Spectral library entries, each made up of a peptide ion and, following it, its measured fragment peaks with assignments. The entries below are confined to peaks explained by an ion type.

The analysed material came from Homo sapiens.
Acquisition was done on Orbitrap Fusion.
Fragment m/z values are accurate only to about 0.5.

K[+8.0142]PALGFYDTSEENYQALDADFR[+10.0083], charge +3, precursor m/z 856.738
332.2, 999 y2
817.3, 761 y7
818.3, 451 y7 13C
746.3, 377 y6
633.3, 358 y5
518.3, 346 y4
945.4, 314 y8
946.4, 241 y8 13C
185.1, 235 y1
1070.5, 214 b10-H2O
928.4, 193 y8-NH3
900.4, 166 b8
747.3, 165 y6 13C
785.4, 159 b7
1108.4, 151 y9
929.4, 134 y8-NH3 13C
622.4, 126 b6
1183.5, 125 b21-H2O^2
314.1, 116 y2-H2O
418.2, 112 b4
634.2, 111 y5 13C
1217.5, 110 b11
217.1, 109 b2-NH3
Chance of being right: 0.99

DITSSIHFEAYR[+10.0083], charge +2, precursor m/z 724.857
201.1, 999 a2
832.3, 764 y6
695.3, 547 y5
1220.6, 440 y10
1119.5, 424 y9
229.1, 364 b2
416.8, 357 y6^2
833.4, 323 y6 13C
185.1, 316 y1
610.8, 305 y10^2
1221.5, 288 y10 13C
1032.4, 251 y8
945.4, 221 y7
1120.5, 208 y9 13C
330.1, 198 b3
136.1, 192 imm. Y
419.2, 181 y3
548.2, 174 y4
696.3, 173 y5 13C
1033.4, 169 y8 13C
560.4, 136 y9^2
486.2, 134 b5-H2O
348.1, 119 y2
946.5, 114 y7 13C
399.1, 109 b4-H2O
473.2, 105 y7^2
Chance of being right: 0.99

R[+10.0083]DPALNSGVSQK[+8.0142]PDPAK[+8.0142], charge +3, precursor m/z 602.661
323.2, 999 y3
563.3, 612 b5
821.4, 594 b8
155.1, 526 y1
535.3, 504 y5
742.5, 502 b14^2
450.2, 470 b4
886.4, 421 y8
282.1, 356 b2
226.2, 266 y2
677.3, 252 b6
822.4, 251 b8 13C
564.3, 245 b5 13C
920.4, 243 b9
402.4, 223 b8-H2O^2
1135.5, 215 b11
887.4, 212 y8 13C
536.3, 212 y5 13C
671.4, 162 y6
1136.5, 152 b11 13C
382.7, 148 b7^2
921.5, 135 b9 13C
1042.5, 116 y10
443.8, 108 y8^2
764.3, 106 b7
678.4, 104 b6 13C
820.4, 102 y16^2
989.5, 98 b10-H2O
451.2, 94 b4 13C
Chance of being right: 0.99